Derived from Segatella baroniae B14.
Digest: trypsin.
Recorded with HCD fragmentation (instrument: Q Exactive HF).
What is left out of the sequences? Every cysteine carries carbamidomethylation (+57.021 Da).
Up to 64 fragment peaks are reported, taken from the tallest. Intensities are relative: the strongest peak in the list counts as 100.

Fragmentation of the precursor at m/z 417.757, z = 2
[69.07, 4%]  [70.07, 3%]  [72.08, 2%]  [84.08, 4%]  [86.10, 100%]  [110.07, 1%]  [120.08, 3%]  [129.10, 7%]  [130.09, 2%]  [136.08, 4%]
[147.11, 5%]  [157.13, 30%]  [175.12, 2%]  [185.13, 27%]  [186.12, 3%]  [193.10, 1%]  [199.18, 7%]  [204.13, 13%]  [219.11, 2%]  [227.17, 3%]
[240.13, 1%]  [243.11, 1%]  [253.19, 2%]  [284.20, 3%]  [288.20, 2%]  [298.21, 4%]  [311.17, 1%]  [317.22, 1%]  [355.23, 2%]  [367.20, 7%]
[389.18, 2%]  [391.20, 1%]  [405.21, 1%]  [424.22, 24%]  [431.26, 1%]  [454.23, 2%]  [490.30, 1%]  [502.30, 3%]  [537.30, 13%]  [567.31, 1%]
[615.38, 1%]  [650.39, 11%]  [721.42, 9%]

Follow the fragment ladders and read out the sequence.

The precursor ion at m/z 417.757 carries charge 2+, so its neutral mass is 833.499 Da.

Start at 19.018 (water plus a proton) and follow the y series from the C-terminus:
y1 147.11: +128.09 = K
y2 204.13: +57.02 = G
y3 367.20: +163.07 = Y
y4 424.22: +57.02 = G
y5 537.30: +113.08 = L/I
y6 650.39: +113.09 = L/I
y7 721.42: +71.03 = A
Delta (MH+ - last y): 113.09 = L/I

b series (read from the N-terminus; start 1.007, a proton):
b2 185.13: +184.12 = a gap consistent with A + L/I
b3 298.21: +113.08 = L/I

The matched peptide reads IALIGYGK and has a calculated mass of 833.501 Da. The ladders do not distinguish L from I.

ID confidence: 99%
What each peak is: 86.10 -> imm L/I, 157.13 -> a2, 185.13 -> b2, 424.22 -> y4, 204.13 -> y2, 537.30 -> y5, 650.39 -> y6, 721.42 -> y7, 367.20 -> y3, 129.10 -> y1-H2O, 199.18 -> internal LI-CO, 147.11 -> y1, 84.08 -> imm K-NH3, 298.21 -> b3, 136.08 -> imm Y, 227.17 -> internal LI, 186.12 -> y2-H2O, 284.20 -> internal LIG, 130.09 -> y1-NH3, 355.23 -> internal ALIG, 391.20 -> internal IGYG